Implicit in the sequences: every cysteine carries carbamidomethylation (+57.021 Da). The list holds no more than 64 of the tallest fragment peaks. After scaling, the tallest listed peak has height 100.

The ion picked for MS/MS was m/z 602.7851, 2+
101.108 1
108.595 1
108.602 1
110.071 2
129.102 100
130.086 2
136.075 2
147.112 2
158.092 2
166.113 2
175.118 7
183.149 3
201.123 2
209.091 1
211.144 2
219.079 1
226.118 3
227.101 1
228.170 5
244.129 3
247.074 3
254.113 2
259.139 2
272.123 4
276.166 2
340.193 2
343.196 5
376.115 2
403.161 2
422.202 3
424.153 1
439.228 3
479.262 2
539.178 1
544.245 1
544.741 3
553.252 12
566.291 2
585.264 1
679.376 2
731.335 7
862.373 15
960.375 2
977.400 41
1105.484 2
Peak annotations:
- y1, 175.118
- y2, 276.166
- y3, 439.228
- y5, 731.335
- y6, 862.373
- y7, 977.400
- y8^2, 553.252
- b2, 228.170
- b3, 343.196
- y1-NH3, 158.092
- y2-NH3, 259.139
- y3-NH3, 422.202
- y7-NH3, 960.375
- y8-H2O^2, 544.245
- y8-NH3^2, 544.741
- b2-NH3, 211.144
- b5-H2O, 585.264
- int DM-CO, 219.079
- int KD, 244.129
- int DM, 247.074
- int DME, 376.115
- int MEY, 424.153
- int DMEY, 539.178
- immonium K, 101.108
- immonium Y, 136.075
Possible identities: {"VKDMEYYTR": "99%"}
Calculated mass: 1203.5594 Da
Precursor error: -3.1 ppm
Explained intensity: 49%
Cleavages seen: 7 of 8
Peptide ends: one end was not made by the enzyme

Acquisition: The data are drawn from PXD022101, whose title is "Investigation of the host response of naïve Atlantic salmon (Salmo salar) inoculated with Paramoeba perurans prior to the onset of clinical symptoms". The biological material was derived from Salmo salar. Serum diluted in Tris/SDS buffer, reduced with DTT, FASP clean-up, iodoacetamide alkylation, trypsin digestion, C18 StageTip desalting; 60 min C18 nanoLC gradient, Q Exactive data-dependent top-12 HCD, label-free. The proteins were cleaved with trypsin. MS instrument: Q Exactive | fragmentation: HCD.